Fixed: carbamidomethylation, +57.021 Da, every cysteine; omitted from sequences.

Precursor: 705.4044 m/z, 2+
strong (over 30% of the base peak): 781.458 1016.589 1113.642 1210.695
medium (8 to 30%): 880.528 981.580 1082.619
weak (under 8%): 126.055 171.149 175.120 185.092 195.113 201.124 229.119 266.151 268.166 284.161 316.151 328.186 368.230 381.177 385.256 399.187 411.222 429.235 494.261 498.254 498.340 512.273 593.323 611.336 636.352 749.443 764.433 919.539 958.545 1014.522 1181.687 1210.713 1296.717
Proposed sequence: IDVTTVPGELPIR
Estimated probability: 99%
Competing matches: nothing close
Molecular formula: C63H108N16O20
Backbone bonds with an ion: 9 of 12
Order not shown by the fragments: P7-E9, P11-I12
Peaks accounted for: y1 (175.120); y3 (385.256); y4 (498.340); y7 (781.458); y8 (880.528); y9 (981.580); y10 (1082.619); y11 (1181.687); y12 (1296.717); b2 (229.119); b3 (328.186); b4 (429.235); y3-17 (368.230); y7-17 (764.433); b4-18 (411.222); b5-18 (512.273); b6-18 (611.336); a2 (201.124); internal DVT (316.151); internal PGELP (494.261)

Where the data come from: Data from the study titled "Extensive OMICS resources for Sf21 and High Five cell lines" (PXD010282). The study's record names Spodoptera frugiperda and Trichoplusia ni. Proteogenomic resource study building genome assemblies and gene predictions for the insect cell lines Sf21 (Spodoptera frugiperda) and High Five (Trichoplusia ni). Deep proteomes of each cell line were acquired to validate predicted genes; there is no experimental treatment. Sample details: strain: High Five; material: cells; extract: tryptic peptides, high pH reversed-phase prefractionated; method: MaxQuant Andromeda peak list, HCD FTMS. Digestion enzyme: trypsin. The software merged each recognised isotope cluster into one peak at charge 1.